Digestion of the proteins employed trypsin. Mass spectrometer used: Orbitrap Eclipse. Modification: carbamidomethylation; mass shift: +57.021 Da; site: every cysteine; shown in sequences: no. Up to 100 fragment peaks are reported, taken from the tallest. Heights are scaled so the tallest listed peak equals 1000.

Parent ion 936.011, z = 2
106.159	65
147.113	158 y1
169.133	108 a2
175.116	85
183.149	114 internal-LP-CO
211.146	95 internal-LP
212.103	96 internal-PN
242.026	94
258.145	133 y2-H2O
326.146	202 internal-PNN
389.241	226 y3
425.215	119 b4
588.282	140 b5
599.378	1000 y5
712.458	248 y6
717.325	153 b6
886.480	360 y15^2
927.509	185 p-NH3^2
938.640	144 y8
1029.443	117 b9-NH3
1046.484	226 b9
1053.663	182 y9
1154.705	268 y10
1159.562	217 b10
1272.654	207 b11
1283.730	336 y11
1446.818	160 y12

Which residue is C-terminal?
K = lysine.

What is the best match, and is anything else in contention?
VPNNYETDLILPIIEK
Confidence in the match: very high

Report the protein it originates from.
Probable alanine--tRNA ligase, chloroplastic (KIW84_050017, A0A9D5A8U8, Pisum sativum), residues 303 to 318.

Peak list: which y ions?
y1, y3, y5, y6, y8, y9, y10, y11, y12 and y15.

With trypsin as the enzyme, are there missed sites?
Missed sites: 0.

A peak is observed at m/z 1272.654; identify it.
The peak at m/z 1272.654 belongs to b11, i.e. the first 11 residues (VPNNYETDLIL), charge 1+.